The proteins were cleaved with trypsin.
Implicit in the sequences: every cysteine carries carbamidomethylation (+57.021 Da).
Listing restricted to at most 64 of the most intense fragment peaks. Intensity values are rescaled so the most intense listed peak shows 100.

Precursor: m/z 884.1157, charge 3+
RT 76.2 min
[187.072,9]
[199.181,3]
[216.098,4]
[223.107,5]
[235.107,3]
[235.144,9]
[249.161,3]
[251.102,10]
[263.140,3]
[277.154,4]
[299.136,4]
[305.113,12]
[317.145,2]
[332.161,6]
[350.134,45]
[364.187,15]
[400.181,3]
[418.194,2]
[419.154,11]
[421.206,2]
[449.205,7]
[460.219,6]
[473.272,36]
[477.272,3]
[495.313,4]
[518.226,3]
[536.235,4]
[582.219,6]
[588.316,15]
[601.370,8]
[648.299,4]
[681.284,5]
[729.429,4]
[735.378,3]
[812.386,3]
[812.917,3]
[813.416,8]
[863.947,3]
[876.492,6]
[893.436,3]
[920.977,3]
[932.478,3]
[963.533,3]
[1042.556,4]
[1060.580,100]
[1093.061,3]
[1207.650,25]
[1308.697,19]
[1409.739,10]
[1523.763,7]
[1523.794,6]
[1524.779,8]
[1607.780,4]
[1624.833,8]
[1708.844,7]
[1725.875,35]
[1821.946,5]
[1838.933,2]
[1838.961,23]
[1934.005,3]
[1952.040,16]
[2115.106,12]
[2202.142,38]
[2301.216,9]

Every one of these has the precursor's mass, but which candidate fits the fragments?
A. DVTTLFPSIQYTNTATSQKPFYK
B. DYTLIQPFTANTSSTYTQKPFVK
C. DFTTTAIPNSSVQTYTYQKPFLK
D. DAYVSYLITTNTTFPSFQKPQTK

Answer: D, DAYVSYLITTNTTFPSFQKPQTK. A count of matched b and y ions gives 0 for A, 0 for B, 0 for C and 23 for D.

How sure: very high
Fragment annotation: [(187.072, "b2"), (216.098, "TN internal"), (223.107, "SY-CO internal"), (235.107, "AY internal"), (235.144, "YV-CO internal"), (249.161, "YL-CO internal"), (251.102, "SY internal"), (263.140, "YV internal"), (277.154, "YL internal"), (299.136, "TTN-H2O internal"), (317.145, "TTN internal"), (332.161, "FPS internal"), (350.134, "b3"), (364.187, "SYL internal"), (418.194, "TTNT internal"), (421.206, "a4"), (449.205, "b4"), (460.219, "PSFQ internal"), (473.272, "y4"), (477.272, "SYLI internal"), (518.226, "b5-H2O"), (536.235, "b5"), (588.316, "PSFQK internal"), (601.370, "y5"), (681.284, "b6-H2O"), (729.429, "y6"), (812.386, "b7"), (812.917, "y14^2+"), (876.492, "y7"), (963.533, "y8"), (1042.556, "y9-H2O"), (1060.580, "y9"), (1093.061, "y19-NH3^2+"), (1207.650, "y10"), (1308.697, "y11"), (1409.739, "y12"), (1523.794, "y13"), (1607.780, "y14-NH3"), (1624.833, "y14"), (1708.844, "y15-NH3"), (1725.875, "y15"), (1821.946, "y16-NH3"), (1838.961, "y16"), (1934.005, "y17-H2O"), (1952.040, "y17"), (2115.106, "y18"), (2202.142, "y19"), (2301.216, "y20")]